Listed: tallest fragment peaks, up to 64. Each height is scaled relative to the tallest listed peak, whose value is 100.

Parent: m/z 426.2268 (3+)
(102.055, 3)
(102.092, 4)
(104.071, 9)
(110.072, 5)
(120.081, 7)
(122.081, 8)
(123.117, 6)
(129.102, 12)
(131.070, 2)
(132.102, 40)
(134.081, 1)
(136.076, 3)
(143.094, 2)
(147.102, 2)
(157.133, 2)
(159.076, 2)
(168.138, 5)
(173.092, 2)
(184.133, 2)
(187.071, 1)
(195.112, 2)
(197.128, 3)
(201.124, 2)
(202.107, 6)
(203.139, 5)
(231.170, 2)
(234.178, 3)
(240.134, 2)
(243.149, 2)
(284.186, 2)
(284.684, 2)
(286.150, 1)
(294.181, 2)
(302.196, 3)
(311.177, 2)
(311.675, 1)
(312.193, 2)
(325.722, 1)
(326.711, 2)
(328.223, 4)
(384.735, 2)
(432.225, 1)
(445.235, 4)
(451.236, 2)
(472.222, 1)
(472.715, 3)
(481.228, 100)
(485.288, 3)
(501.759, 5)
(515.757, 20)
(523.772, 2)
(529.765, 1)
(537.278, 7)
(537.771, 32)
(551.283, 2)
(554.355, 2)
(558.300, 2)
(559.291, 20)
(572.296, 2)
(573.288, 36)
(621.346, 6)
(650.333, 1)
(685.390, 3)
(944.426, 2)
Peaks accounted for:
- 102.055: imm(E)
- 120.081: imm(F)
- 132.102: y1
- 203.139: y2
- 286.150: b2
- 472.222: b7-H2O 2+
- 472.715: b7-NH3 2+
- 481.228: b7 2+
- 537.771: b8 2+
- 573.288: b9 2+
- 944.426: b7-NH3
Best match: REFQREDIAL
Match probability: 90%
Precursor error: +1.1 ppm | Matched intensity: 54% | Backbone bonds with an ion: 4 of 9 | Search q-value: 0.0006 | Protein: Neutrophil cytosol factor 4 (NCF4, Q15080) | Protein's organism: Homo sapiens | Observed mass: 1275.659 Da | Order not shown by the fragments: R1-E2, F3-D7

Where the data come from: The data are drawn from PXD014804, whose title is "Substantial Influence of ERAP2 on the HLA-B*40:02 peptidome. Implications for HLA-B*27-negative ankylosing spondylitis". Taxon: Homo sapiens. The study asks how the aminopeptidase ERAP2 shapes the peptide repertoire presented by HLA-B*40:02, an MHC class I allele linked to ankylosing spondylitis. HLA-B*40:02-bound peptides from wild-type and CRISPR ERAP2-knockout C1R-B*40:02 transfectant cells were compared by label-free quantitative LC-MS/MS, with three independent preparations per cell line. Experimental condition: strain: HMy2.C1R transfected with HLA-B*40:02; material: B lymphoblastoid cells; extract: HLA class I-bound peptides (W6/32 immunoaffinity, acid elution). Which protease was used? None; the peptides were measured undigested. Mass spectrometer Q Exactive, fragmentation HCD.